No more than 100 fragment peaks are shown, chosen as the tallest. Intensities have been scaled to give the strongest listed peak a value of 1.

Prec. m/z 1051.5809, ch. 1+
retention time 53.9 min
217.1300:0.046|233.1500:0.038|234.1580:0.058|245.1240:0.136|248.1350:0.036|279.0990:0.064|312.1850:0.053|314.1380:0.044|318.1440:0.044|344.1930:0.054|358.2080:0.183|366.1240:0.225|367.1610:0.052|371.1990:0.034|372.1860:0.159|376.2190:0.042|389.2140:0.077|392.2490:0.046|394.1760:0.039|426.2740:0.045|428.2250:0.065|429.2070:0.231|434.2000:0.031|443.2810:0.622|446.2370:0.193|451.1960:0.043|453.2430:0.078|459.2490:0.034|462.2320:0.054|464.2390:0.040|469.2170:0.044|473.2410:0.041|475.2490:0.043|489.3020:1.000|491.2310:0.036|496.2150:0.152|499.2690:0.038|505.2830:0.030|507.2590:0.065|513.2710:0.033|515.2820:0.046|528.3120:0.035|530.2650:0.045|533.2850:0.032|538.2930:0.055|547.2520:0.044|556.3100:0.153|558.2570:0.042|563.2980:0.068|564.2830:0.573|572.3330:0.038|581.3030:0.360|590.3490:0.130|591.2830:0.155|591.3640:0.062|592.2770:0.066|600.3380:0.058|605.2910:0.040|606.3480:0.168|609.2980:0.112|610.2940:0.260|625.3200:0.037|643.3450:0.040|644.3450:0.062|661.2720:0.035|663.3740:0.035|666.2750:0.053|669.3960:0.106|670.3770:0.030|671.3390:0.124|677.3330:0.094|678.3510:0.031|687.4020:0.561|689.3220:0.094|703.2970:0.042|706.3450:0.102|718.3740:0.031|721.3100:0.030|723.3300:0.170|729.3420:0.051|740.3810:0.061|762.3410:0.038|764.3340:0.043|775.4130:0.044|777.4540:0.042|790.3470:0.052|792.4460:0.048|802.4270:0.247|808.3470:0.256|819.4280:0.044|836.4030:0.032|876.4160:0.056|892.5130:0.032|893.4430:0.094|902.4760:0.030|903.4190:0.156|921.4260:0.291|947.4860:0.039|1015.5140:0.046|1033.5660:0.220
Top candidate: QFIGYPITL
Certainty: 65%
Could also be: QFLGYPITL [35%]
These differ only by I and L, which have the same mass.
Observed mass: 1050.574 Da
What each peak is (top candidate): y2 (233.1500), a2 (248.1350), internal PIT (312.1850), internal GYP (318.1440), b3 (389.2140), b4-18 (428.2250), b4-17 (429.2070), y4 (443.2810), b4 (446.2370), internal YPIT (475.2490), a5 (581.3030), b5-18 (591.2830), b5-17 (592.2770), y5 (606.3480), b5 (609.2980), y6 (663.3740), a6 (678.3510), b6-17 (689.3220), b6 (706.3450), b7-17 (802.4270), b7 (819.4280), b8-18 (902.4760), precursor-18 (1033.5660)
Probable second peptide in the scan: AFESEPLFL, 1+, precursor 1052.52. Ions: y3 (392.2490), y4 (489.3020), b6 (661.2720), b8 (921.4260)

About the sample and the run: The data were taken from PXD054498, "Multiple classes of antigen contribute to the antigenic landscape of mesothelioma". In terms of species, the sample is from Homo sapiens. Experimental condition: material: pleural effusion cells; clinical group: epithelioid malignant pleural mesothelioma; extract: HLA class I peptides (W6/32 immunoprecipitation). Enzyme field: none; sample not digested. Analysis was carried out on Bruker Daltonics timsTOF series.